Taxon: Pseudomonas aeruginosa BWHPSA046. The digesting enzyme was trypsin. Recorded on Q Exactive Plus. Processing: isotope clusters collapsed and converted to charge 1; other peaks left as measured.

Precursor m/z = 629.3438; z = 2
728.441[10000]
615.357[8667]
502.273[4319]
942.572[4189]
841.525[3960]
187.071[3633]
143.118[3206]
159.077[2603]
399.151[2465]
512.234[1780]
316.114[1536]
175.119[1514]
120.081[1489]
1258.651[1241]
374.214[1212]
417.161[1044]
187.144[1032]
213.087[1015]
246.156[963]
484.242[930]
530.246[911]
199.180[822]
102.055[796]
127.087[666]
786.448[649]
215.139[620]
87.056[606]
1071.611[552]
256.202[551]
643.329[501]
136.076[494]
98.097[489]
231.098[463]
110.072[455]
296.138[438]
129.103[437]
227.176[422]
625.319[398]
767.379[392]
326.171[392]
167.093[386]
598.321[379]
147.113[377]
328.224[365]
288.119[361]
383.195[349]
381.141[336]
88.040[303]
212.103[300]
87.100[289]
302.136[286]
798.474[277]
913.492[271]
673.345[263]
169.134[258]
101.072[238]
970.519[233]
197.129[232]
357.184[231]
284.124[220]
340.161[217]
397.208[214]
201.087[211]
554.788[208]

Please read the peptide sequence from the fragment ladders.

The neutral mass calculated from the precursor m/z 629.3438 and charge 2+ is 1256.673 Da.

Start at 19.018 (water plus a proton) and follow the y series from the C-terminus:
y1 175.119: +156.101 = R
y2 246.156: +71.037 = A
y3 374.214: +128.058 = Q
y4 502.273: +128.059 = Q
y5 615.357: +113.084 = L/I
y6 728.441: +113.084 = L/I
y7 841.525: +113.084 = L/I
y8 942.572: +101.047 = T
y9 1071.611: +129.039 = E
Step from the last y ion to MH+: 186.07 = a mass that would fit W, or A + D, or E + G

b series, reading in from the N-terminus, initial value a proton (1.007):
b ion 187.071: +186.064 = a mass that would fit W, or A + D, or E + G
b ion 316.114: +129.043 = E
b ion 417.161: +101.047 = T
b ion 530.246: +113.085 = L/I
b ion 643.329: +113.083 = L/I

Partial sequence: (186.064 Da)ETLLLQQAR. L stands for leucine or isoleucine, which have the same mass.

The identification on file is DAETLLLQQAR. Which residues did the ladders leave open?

186.064: DA, 186.064 by calculation
The peptide's calculated mass is 1256.672 Da.

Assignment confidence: 99%
Peak annotations: a(1) at 88.040 | imm. Q at 101.072 | imm. E at 102.055 | a(2) at 159.077 | y(1) at 175.119 | b(2) at 187.071 | internal TL-CO at 187.144 | internal TL-H2O at 197.129 | internal LL-CO at 199.180 | internal AE at 201.087 | internal ET-H2O at 213.087 | internal TL at 215.139 | internal LL at 227.176 | internal ET at 231.098 | y(2) at 246.156 | internal AET-H2O at 284.124 | a(3) at 288.119 | internal AET at 302.136 | b(3) at 316.114 | internal TLL at 328.224 | y(3)-NH3 at 357.184 | y(3) at 374.214 | b(4)-H2O at 399.151 | b(4) at 417.161 | y(4) at 502.273 | b(5)-H2O at 512.234 | b(5) at 530.246 | y(5) at 615.357 | b(6)-H2O at 625.319 | b(6) at 643.329 | y(6) at 728.441 | y(7) at 841.525 | y(8) at 942.572 | y(9) at 1071.611